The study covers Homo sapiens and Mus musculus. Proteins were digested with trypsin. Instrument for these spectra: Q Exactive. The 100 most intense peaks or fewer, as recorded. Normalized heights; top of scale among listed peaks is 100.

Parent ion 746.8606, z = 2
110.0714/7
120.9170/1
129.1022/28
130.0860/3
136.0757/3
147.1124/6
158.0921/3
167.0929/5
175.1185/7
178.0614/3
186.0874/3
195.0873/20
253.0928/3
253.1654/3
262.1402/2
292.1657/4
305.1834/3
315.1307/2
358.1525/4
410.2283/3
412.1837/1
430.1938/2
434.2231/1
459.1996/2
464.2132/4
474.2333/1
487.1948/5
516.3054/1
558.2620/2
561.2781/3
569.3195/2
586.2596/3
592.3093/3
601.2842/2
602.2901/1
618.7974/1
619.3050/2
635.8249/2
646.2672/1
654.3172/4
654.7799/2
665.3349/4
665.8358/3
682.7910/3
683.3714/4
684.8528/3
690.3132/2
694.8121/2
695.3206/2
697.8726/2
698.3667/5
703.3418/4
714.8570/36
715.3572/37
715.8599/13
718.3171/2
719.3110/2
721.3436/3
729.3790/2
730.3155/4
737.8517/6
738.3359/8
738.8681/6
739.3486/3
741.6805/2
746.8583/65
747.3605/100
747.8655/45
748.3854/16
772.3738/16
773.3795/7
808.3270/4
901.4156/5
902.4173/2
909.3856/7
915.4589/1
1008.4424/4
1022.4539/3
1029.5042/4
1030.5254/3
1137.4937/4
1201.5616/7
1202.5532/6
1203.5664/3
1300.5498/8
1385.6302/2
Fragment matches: 747.3605 (p^2+ isotope); 746.8583 (p^2+); 747.8655 (p^2+ 2nd isotope); 772.3738 (y7); 175.1185 (y1); 1201.5616 (y11); 773.3795 (y7 isotope); 737.8517 (p-H2O^2+); 901.4156 (y8); 464.2132 (b4); 292.1657 (b2); 1029.5042 (b9); 703.3418 (b6-H2O); 665.3349 (y12^2+); 721.3436 (b6); 592.3093 (b5); 158.0921 (y1-NH3); 136.0757 (Y immonium); 561.2781 (y5); 665.8358 (y12^2+ isotope); 430.1938 (int GDKE); 601.2842 (y11^2+); 902.4173 (y8 isotope)
Sequence: YKGDKEPNPASMR (high)
Mods: none
Chemical formula: C63H101N19O21S
Theoretical neutral mass: 1491.7140 Da
Bond coverage: 8 of 12
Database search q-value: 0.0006
Precursor neutral mass: 1491.707 Da